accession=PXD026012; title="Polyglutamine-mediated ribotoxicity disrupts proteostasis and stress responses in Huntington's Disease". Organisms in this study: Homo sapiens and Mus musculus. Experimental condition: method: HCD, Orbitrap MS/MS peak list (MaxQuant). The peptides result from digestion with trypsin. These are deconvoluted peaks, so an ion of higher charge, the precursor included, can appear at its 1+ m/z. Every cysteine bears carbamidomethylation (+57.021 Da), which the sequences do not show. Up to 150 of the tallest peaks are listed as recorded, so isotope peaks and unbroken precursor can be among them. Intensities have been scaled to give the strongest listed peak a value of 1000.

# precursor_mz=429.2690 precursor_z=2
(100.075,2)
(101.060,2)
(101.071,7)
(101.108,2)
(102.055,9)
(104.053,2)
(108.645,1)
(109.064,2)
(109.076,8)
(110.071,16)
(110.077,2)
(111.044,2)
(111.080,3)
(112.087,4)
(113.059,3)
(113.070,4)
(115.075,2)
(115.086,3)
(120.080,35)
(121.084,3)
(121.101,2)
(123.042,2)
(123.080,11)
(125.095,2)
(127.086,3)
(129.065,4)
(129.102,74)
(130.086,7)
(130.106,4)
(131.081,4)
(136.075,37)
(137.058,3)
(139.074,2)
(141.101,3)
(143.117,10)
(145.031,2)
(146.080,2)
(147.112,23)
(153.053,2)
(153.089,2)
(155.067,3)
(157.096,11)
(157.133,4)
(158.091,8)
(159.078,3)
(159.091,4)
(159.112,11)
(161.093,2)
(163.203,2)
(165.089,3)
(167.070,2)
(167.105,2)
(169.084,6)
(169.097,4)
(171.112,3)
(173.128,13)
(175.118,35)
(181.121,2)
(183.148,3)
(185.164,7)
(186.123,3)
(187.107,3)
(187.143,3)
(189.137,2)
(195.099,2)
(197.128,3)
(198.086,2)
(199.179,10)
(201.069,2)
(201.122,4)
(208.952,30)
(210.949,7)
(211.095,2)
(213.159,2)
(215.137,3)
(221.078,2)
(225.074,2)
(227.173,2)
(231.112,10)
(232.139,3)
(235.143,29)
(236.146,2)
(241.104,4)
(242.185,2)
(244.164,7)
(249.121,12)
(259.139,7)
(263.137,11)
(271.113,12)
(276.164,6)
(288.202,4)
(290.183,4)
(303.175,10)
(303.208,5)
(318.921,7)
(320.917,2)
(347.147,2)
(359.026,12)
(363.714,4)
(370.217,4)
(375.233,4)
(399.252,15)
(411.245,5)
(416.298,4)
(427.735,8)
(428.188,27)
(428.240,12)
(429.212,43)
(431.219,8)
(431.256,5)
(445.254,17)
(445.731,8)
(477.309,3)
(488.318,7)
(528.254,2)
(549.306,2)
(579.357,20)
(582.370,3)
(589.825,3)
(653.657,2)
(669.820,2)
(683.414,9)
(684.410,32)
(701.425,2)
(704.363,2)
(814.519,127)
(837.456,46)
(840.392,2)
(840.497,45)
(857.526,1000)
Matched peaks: no assignments
ID: unidentified